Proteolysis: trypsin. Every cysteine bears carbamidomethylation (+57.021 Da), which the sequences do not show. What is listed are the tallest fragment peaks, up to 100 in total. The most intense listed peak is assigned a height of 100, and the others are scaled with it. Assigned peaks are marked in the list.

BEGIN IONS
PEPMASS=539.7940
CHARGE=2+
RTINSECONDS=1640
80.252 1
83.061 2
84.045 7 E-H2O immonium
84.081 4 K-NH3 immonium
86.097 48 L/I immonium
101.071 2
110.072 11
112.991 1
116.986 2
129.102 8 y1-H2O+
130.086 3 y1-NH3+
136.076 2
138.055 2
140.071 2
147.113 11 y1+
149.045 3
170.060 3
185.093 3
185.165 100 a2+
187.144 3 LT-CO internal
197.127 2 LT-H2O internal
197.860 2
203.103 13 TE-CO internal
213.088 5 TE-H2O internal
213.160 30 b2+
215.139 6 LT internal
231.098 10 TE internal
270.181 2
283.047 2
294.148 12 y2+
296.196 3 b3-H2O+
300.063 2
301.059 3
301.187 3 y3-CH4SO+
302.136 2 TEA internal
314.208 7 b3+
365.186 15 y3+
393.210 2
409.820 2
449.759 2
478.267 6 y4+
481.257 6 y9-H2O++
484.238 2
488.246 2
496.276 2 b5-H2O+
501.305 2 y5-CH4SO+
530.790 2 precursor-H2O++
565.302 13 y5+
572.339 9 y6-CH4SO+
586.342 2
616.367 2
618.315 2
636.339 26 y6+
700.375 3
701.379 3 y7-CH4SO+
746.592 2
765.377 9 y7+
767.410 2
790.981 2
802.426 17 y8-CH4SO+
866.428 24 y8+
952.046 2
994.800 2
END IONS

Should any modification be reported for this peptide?
Yes (oxidation on M9).

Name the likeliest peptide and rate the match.
VLTEASIAM[Oxidation]K
Match probability: 99%

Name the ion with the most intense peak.
Ion: a2+. m/z: 185.165. Corresponds to the first 2 residues (VL), charge 1+, minus CO.

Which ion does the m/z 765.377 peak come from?
Assignment for m/z 765.377: y7+, i.e. the last 7 residues (EASIAMK), charge 1+.